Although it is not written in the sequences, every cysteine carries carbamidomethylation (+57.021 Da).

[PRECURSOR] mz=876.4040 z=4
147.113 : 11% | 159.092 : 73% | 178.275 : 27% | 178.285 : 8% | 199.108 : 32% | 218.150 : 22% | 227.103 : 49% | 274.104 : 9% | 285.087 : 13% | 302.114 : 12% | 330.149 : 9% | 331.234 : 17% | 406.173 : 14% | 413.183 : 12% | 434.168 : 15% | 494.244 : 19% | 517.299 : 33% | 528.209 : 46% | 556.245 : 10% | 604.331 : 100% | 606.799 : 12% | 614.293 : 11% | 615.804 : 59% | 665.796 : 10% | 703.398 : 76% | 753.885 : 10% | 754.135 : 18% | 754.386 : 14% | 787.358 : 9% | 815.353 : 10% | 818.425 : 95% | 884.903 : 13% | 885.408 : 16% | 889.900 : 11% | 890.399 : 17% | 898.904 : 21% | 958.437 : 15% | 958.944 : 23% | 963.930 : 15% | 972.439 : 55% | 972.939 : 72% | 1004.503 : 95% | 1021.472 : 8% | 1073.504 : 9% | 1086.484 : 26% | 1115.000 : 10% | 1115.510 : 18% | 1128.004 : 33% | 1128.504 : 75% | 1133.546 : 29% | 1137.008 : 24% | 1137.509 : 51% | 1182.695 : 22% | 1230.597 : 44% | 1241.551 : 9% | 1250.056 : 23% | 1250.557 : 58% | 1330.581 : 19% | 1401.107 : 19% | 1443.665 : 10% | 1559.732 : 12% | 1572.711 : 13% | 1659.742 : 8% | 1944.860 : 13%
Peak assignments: 147.113 = y1, 159.092 = imm(W), 199.108 = int. TP, 218.150 = y2, 227.103 = int. PE, 274.104 = int. SGE, 302.114 = int. WD, 330.149 = int. PMT, 331.234 = y3, 406.173 = a4, 413.183 = int. PEW, 434.168 = b4, 494.244 = y9-NH3^2, 517.299 = y5, 528.209 = int. PEWD, 556.245 = int. PMTPE, 604.331 = y6, 606.799 = y11-H2O^2, 615.804 = y11^2, 665.796 = b12^2, 703.398 = y7, 787.358 = a7, 815.353 = b7, 818.425 = y8, 889.900 = b16-H2O^2, 890.399 = b16-NH3^2, 898.904 = b16^2, 963.930 = b17-NH3^2, 972.439 = b17^2, 972.939 = b17^2+i, 1004.503 = y9, 1021.472 = y18-H2O^2, 1086.484 = b19^2, 1128.004 = b20-H2O^2, 1128.504 = b20-NH3^2, 1133.546 = y10, 1137.008 = b20^2, 1137.509 = b20^2+i, 1230.597 = y11, 1241.551 = b22-NH3^2, 1250.056 = b22^2, 1250.557 = b22^2+i, 1330.581 = b12, 1443.665 = b13, 1559.732 = y14, 1572.711 = b14, 1659.742 = b15
Proposed peptide: GDNFIMHSNTNVLESHFPMTPEWDVSGELAK [0.90]; alternatively GDNFIMHSNTNVIESHFPMTPEWDVSGELAK [0.10]
Formula: C154H228N40O50S2
Bonds covered: 19 of 30
Observed mass: 3501.587 Da

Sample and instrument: The study's record names Homo sapiens and Mus musculus. The sample: genotype: JMJD5 catalytically dead mutant. Protease for the digest: trypsin. Spectra were acquired by HCD fragmentation; the instrument was Orbitrap Fusion Lumos.